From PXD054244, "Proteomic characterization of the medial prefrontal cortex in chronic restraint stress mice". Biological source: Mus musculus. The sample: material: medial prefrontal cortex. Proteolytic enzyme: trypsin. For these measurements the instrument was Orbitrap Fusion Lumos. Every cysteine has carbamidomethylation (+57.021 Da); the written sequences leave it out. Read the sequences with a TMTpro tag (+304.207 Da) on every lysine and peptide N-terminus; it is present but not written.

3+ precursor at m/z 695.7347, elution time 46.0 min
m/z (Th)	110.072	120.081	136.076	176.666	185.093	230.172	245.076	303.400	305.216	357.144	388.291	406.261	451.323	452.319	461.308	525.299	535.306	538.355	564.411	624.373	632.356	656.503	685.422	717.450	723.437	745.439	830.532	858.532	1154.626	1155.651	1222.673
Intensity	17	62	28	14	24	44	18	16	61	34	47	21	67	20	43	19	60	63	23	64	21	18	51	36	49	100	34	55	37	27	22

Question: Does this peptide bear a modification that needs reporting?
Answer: None to report.

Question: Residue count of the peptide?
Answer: 14 residues long.

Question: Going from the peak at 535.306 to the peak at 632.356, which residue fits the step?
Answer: The gap is 97.050, which matches proline (P), residue mass 97.053.

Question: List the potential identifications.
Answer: TEPLLPSGDSVFSK
Conf.: almost certain, 99%

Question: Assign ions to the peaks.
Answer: 451.323 [y1 +K]; 538.355 [y2 +S]; 685.422 [y3 +F]; 406.261 [b1 +T]; 535.306 [b2 +E]; 632.356 [b3 +P]; 745.439 [b4 +L]; 858.532 [b5 +L]; 717.450 [a4]; 830.532 [a5]; 185.093 [internal-PS]; 357.144 [internal-PSGD]; 120.081 [F immonium]; 305.216 [whole tag]

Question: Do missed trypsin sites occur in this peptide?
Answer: None present.